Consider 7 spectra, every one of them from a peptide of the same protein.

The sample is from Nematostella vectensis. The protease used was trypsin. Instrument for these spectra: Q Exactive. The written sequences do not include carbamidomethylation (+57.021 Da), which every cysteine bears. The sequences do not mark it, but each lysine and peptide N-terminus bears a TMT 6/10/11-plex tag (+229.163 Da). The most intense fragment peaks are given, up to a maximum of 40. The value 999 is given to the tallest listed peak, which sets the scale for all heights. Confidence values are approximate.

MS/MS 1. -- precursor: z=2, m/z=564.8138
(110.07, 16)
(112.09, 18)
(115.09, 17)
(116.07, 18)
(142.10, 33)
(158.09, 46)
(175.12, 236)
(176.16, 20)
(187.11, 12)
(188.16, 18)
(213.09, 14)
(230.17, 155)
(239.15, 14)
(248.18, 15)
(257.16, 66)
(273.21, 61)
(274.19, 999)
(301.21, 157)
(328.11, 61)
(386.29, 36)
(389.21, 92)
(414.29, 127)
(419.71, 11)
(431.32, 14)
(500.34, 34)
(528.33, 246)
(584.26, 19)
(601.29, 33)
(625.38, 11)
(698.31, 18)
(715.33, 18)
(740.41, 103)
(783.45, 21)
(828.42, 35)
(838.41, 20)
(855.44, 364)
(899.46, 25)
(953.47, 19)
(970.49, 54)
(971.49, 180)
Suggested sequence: ALNPDDVR (high)
Explained peaks:
112.09 imm. R-NH3
158.09 y1-NH3
175.12 y1
213.09 PD internal
230.17 whole tag
257.16 y2-NH3
273.21 a1
274.19 y2
301.21 b1
328.11 PDD internal
386.29 a2
389.21 y3
414.29 b2
500.34 a3
528.33 b3
584.26 y5-NH3
601.29 y5
625.38 b4
698.31 y6-NH3
715.33 y6
740.41 b5
828.42 y7
838.41 b6-NH3
855.44 b6

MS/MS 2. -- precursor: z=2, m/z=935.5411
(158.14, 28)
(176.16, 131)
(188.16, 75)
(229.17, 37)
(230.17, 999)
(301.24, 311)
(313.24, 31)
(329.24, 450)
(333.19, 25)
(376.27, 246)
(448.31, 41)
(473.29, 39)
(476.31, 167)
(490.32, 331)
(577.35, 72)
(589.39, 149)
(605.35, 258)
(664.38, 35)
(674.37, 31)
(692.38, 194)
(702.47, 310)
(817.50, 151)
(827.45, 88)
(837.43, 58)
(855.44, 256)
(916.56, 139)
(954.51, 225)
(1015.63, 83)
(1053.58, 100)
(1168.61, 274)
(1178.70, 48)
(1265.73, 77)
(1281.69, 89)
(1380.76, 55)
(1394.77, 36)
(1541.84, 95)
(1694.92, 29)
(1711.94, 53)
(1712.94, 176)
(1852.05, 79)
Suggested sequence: VFESYVVDLVNK (high)
Explained peaks:
230.17 whole tag
301.24 a1
329.24 b1
376.27 y1
448.31 a2
473.29 y2-NH3
476.31 b2
490.32 y2
577.35 a3
589.39 y3
605.35 b3
664.38 a4
674.37 b4-H2O
692.38 b4
702.47 y4
817.50 y5
827.45 a5
837.43 b5-H2O
855.44 b5
916.56 y6
954.51 b6
1015.63 y7
1053.58 b7
1168.61 b8
1178.70 y8
1265.73 y9
1281.69 b9
1380.76 b10
1394.77 y10
1541.84 y11

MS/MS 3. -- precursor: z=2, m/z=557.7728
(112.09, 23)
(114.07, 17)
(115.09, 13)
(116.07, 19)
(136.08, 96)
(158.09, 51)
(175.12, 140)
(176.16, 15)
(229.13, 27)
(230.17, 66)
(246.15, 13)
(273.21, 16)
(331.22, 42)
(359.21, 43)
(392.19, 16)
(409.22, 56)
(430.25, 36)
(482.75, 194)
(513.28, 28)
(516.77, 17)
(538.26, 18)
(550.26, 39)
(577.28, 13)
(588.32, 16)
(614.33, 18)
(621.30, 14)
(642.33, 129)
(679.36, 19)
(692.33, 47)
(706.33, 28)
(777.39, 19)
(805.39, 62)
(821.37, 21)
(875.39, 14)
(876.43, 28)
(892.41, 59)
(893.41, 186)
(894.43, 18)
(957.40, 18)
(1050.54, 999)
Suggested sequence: EAM(ox)EYAR (high)
Explained peaks:
112.09 imm. R-NH3
136.08 imm. Y
158.09 y1-NH3
175.12 y1
229.13 y2-NH3
230.17 whole tag
246.15 y2
331.22 a1
359.21 b1
392.19 y3-NH3
409.22 y3
430.25 b2
513.28 b3-CH4SO
538.26 y4
577.28 b3
621.30 y5-CH4SO
642.33 b4-CH4SO
692.33 y6-CH4SO
706.33 b4
805.39 b5-CH4SO
876.43 b6-CH4SO

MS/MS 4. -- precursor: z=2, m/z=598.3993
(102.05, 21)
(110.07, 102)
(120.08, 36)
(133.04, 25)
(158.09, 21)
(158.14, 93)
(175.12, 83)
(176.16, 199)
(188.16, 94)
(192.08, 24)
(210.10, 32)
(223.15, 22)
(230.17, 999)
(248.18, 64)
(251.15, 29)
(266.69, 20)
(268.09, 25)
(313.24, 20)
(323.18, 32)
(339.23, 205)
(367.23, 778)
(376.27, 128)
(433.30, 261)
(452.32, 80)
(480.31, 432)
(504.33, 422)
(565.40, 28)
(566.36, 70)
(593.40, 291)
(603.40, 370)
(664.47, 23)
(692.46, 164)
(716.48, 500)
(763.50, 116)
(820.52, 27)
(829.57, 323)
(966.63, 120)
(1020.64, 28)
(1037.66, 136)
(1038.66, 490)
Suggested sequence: HIIVAGK (high)
Explained peaks:
110.07 imm. H
230.17 whole tag
339.23 a1
367.23 b1
376.27 y1
433.30 y2
452.32 a2
480.31 b2
504.33 y3
565.40 a3
593.40 b3
603.40 y4
664.47 a4
692.46 b4
716.48 y5
763.50 b5
820.52 b6
829.57 y6

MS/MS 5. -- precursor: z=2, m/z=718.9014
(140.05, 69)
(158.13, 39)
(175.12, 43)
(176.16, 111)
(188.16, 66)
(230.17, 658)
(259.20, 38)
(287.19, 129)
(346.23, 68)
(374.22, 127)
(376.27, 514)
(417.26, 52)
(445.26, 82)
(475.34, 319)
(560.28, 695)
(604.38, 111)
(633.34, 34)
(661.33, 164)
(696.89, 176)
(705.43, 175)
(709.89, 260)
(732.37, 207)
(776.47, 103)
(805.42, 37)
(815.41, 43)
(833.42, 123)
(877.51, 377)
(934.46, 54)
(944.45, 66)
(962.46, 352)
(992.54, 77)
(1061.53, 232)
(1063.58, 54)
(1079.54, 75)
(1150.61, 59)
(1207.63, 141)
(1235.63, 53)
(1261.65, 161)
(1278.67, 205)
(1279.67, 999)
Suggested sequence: GSADTATEVK (high)
Explained peaks:
230.17 whole tag
259.20 a1
287.19 b1
346.23 a2
374.22 b2
376.27 y1
417.26 a3
445.26 b3
475.34 y2
560.28 b4
604.38 y3
633.34 a5
661.33 b5
705.43 y4
709.89 parent-H2O^2
732.37 b6
776.47 y5
805.42 a7
815.41 b7-H2O
833.42 b7
877.51 y6
934.46 a8
944.45 b8-H2O
962.46 b8
992.54 y7
1061.53 b9
1063.58 y8
1150.61 y9

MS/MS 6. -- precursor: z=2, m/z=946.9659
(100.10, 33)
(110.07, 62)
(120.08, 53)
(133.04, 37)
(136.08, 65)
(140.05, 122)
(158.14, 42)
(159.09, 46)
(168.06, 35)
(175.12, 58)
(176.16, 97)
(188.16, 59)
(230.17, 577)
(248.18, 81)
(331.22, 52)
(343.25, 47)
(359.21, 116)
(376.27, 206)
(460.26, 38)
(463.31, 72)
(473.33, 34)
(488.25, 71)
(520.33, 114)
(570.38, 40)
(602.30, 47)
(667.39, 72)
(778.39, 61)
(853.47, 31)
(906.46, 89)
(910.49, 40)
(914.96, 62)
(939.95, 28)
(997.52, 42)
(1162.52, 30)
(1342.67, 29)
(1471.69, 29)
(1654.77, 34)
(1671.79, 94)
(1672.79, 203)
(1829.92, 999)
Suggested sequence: EEGGM(ox)FSGWFGSK (high)
Explained peaks:
120.08 imm. F
159.09 imm. W
230.17 whole tag
331.22 a1
359.21 b1
376.27 y1
460.26 a2
463.31 y2
488.25 b2
520.33 y3
602.30 b4
667.39 y4
853.47 y5
910.49 y6
914.96 parent-CH4SO^2
997.52 y7

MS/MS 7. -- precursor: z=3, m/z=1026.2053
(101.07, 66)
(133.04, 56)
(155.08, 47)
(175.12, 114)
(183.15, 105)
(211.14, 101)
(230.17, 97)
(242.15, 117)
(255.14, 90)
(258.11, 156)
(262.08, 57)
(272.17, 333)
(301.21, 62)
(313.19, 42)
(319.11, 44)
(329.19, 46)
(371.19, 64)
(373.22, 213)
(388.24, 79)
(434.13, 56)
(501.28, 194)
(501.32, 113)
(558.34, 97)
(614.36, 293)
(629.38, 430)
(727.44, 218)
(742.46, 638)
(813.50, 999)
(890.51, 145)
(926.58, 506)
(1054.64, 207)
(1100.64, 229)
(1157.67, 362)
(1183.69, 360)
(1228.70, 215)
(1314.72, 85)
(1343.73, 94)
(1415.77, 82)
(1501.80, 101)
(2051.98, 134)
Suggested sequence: ASIGALALQEMTCGTDAGPLYIIQTPR (high)
Explained peaks:
101.07 imm. Q
133.04 imm. C(cam)
155.08 GP internal
175.12 y1
183.15 PL-CO internal
211.14 PL internal
230.17 whole tag
242.15 LQ internal
255.14 y2-NH3
258.11 QE internal
262.08 TC internal
272.17 y2
301.21 b1
313.19 ALQ internal
319.11 TCG internal
371.19 LQE internal
373.22 y3
388.24 b2
434.13 CGTD internal
501.28 y4
501.32 b3
558.34 b4
614.36 y5
629.38 b5
727.44 y6
742.46 b6
813.50 b7
890.51 y7
926.58 b8
1054.64 b9
1100.64 y9
1157.67 y10
1183.69 b10
1228.70 y11
1314.72 b11
1343.73 y12
1415.77 b12
1501.80 y14

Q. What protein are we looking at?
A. Tudor domain-containing protein (NEMVEDRAFT_v1g246510, A7SP53).